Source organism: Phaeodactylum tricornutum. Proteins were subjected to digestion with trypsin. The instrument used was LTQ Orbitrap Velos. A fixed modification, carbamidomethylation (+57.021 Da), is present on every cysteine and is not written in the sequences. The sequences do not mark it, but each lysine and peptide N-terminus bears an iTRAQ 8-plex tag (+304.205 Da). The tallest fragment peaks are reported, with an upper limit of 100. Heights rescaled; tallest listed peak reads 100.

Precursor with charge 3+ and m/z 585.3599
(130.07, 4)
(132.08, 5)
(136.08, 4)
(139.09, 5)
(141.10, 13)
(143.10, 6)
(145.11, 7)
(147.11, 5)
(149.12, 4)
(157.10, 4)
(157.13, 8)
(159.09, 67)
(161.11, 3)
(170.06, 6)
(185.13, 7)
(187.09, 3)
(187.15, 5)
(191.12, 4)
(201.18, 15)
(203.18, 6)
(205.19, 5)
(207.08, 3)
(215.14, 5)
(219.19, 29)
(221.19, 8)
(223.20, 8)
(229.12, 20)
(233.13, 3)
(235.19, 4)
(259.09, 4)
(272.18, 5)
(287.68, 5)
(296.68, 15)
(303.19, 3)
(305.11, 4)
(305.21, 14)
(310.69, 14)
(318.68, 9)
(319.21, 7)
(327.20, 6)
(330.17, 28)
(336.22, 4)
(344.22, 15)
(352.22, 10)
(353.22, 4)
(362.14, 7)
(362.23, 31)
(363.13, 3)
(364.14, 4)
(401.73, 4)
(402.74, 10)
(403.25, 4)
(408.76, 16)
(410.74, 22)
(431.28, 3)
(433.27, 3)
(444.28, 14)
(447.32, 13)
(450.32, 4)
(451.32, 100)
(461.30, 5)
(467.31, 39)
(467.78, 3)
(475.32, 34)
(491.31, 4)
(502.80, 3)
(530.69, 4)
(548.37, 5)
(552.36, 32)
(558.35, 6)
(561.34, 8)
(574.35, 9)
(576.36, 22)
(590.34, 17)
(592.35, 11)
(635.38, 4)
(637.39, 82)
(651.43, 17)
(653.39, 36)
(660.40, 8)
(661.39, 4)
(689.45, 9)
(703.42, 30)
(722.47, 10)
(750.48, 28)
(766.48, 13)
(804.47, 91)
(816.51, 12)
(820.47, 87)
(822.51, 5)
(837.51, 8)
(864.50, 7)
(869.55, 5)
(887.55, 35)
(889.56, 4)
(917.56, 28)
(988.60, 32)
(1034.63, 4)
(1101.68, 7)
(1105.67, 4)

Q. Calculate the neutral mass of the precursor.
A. That works out to 1753.058 Da: (m/z − 1.00728) × 3.

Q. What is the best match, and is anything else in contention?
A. {"GITIDIALW(ox)K": "90%"}

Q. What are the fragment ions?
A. 159.09 (imm(W)), 305.21 (cleaved tag), 318.68 (y2-NH3^2), 327.20 (y2^2), 330.17 (TID internal), 362.23 (b1), 447.32 (a2), 451.32 (y1), 475.32 (b2), 548.37 (a3), 558.35 (b3-H2O), 576.36 (b3), 635.38 (y2-H2O), 653.39 (y2), 689.45 (b4), 766.48 (y3), 804.47 (b5), 837.51 (y4), 889.56 (a6), 917.56 (b6), 988.60 (b7), 1101.68 (b8)

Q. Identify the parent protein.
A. Elongation factor 1 alpha (Q5EUA2), residues 52 to 61.

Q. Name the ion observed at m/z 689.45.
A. The peak at m/z 689.45 is the ion b4, which here means the first 4 residues (GITI), charge 1+.